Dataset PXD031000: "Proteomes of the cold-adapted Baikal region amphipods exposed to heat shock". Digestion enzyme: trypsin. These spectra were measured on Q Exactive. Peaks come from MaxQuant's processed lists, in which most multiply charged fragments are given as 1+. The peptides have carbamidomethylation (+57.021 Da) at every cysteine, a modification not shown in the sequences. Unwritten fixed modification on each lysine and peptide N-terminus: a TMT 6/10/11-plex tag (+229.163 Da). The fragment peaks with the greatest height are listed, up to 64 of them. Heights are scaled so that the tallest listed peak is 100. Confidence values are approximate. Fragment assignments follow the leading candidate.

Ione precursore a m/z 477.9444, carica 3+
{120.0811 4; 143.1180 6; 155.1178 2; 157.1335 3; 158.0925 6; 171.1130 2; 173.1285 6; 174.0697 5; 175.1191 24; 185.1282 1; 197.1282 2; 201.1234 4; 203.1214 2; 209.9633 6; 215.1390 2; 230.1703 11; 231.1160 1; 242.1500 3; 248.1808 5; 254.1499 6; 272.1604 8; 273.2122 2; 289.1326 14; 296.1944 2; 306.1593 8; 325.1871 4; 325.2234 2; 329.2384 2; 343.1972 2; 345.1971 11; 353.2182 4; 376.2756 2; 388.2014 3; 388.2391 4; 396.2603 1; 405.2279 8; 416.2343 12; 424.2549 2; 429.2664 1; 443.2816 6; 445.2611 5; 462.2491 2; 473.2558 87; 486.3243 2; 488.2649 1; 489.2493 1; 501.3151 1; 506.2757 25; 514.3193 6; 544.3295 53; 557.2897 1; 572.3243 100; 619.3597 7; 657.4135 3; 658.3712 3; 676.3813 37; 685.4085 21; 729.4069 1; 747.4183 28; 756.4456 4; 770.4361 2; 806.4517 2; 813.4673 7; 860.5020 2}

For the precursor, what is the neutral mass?
A neutral mass of 1430.811 Da follows from (m/z − 1.00728) × 3.

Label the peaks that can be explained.
mz,ion
572.3243,b4
473.2558,b3
544.3295,a4
676.3813,y6
747.4183,y7
506.2757,y4
175.1191,y1
685.4085,b5
289.1326,y2-NH3
416.2343,b2
230.1703,tag ion
345.1971,b1
306.1593,y2
405.2279,y3
272.1604,int. GLT
813.4673,b7
619.3597,y5
173.1285,int. TV-CO
143.1180,int. GL-CO
158.0925,y1-NH3
254.1499,int. GLT-H2O
445.2611,a3
756.4456,b6
201.1234,int. TV
388.2391,a2
388.2014,y3-NH3
157.1335,int. IA-CO
657.4135,a5
658.3712,y6-H2O
242.1500,int. IAG
171.1130,int. GL
343.1972,int. AGLT
203.1214,int. VM-CO
860.5020,y8
197.1282,int. LT-H2O
215.1390,int. LT
489.2493,y4-NH3
185.1282,int. IA
231.1160,int. VM
729.4069,y7-H2O
488.2649,y4-H2O

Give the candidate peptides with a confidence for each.
DAGVIAGLTVMR, 0.99

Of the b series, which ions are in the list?
b1, b2, b3, b4, b5, b6 and b7.

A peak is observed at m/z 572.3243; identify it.
The signal at m/z 572.3243 corresponds to b4, namely the first 4 residues (DAGV), charge 1+.

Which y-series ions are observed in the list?
y1, y2, y3, y4, y5, y6, y7 and y8.